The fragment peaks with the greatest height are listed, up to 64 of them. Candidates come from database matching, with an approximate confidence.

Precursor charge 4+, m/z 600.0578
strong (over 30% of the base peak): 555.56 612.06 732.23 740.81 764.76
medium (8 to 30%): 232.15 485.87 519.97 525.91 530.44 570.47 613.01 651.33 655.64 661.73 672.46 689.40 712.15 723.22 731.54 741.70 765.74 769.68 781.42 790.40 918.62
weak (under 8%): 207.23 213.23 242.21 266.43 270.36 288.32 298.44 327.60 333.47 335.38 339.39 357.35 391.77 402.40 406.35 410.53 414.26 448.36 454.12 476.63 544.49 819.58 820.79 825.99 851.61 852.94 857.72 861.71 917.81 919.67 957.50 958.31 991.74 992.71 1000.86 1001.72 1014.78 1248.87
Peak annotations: y2 = 232.15, y9++ = 519.97, y10++ = 555.56, y11++ = 612.06, y12++ = 661.73, y13++ = 712.15, y14++ = 740.81, y15++ = 790.40, y19+++ = 689.40, b3 = 448.36, y14-H2O++ = 731.54, b8-H2O = 957.50, y15-NH3++ or y15-H2O++ = 781.42
First choice: (cam)-FKDPNC(cam)VGTVLASRPHTLDGR
Certainty: 60%
Not ruled out: FK(cam)DPNC(cam)VGTVLASRPHTLDGR (confidence 10%)
Localization is not certain.
Precursor neutral mass: 2396.202 Da

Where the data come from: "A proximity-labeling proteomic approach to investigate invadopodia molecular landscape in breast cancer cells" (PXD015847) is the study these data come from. organism=Homo sapiens. Sample details: strain: MDA-MB-231; material: cells; extract: avidin pulldown of biotinylated proteins. For digestion, trypsin was used. The instrument in this experiment was LTQ Orbitrap Velos. The fragment scans are low resolution (about ±0.5 m/z).